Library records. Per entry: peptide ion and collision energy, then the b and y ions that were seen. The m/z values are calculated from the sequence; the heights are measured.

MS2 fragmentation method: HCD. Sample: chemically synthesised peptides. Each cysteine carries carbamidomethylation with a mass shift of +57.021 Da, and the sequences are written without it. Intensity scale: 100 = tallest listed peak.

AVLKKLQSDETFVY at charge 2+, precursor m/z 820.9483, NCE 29
```
171.11/79 = b2
182.08/27 = y1
281.15/57 = y2
284.20/30 = b3
412.29/9 = b4
428.22/9 = y3
492.30/19 = b9^2+
540.39/13 = b5
556.82/19 = b10^2+
607.34/49 = b11^2+
653.47/33 = b6
680.88/100 = b12^2+
730.41/60 = b13^2+
735.90/6 = y12^2+
781.53/43 = b7
868.56/10 = b8
983.59/16 = b9
1112.63/21 = b10
1213.68/27 = b11
1229.60/4 = y10
1357.70/6 = y11
1360.75/30 = b12
1470.78/4 = y12
```

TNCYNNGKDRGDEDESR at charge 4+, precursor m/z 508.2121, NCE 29
```
175.12/1 = y1
216.10/18 = b2
262.15/11 = y2
376.13/2 = b3
391.19/7 = y3
421.86/2 = y11^3+
459.87/4 = y12^3+
482.21/2 = y8^2+
497.89/23 = y13^3+
506.22/2 = y4
539.72/13 = y9^2+
552.24/40 = y14^3+
603.77/5 = y10^2+
605.58/100 = y15^3+
632.28/22 = y11^2+
635.26/5 = y5
643.60/38 = y16^3+
689.30/11 = y12^2+
746.32/27 = y13^2+
807.31/2 = y7
827.86/15 = y14^2+
```

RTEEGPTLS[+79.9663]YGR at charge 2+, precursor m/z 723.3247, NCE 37
```
175.12/100 = y1
232.14/18 = y2
258.16/12 = b2
387.20/37 = b3
395.20/32 = y3
516.24/59 = b4
573.26/49 = b5
771.36/59 = b7
884.45/14 = b8
```

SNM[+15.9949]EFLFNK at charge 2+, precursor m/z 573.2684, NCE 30
```
147.11/52 = y1
202.08/62 = b2
261.16/100 = y2
349.12/22 = b3
408.22/99 = y3
472.73/25 = y7^2+
478.16/14 = b4
521.31/67 = y4
529.75/14 = y8^2+
625.23/9 = b5
668.38/88 = y5
738.31/8 = b6
797.42/83 = y6
944.45/56 = y7
```

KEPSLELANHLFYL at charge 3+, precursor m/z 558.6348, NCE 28
```
132.10/43 = y1
258.14/4 = b2
295.17/41 = y2
342.68/2 = b6^2+
399.22/2 = b7^2+
442.23/6 = y3
555.32/7 = y4
560.30/29 = y9^2+
616.84/62 = b11^2+
684.36/12 = b6
690.37/100 = b12^2+
771.90/47 = b13^2+
797.44/3 = b7
806.42/3 = y6
877.46/4 = y7
982.52/2 = b9
990.54/2 = y8
1119.58/2 = y9
```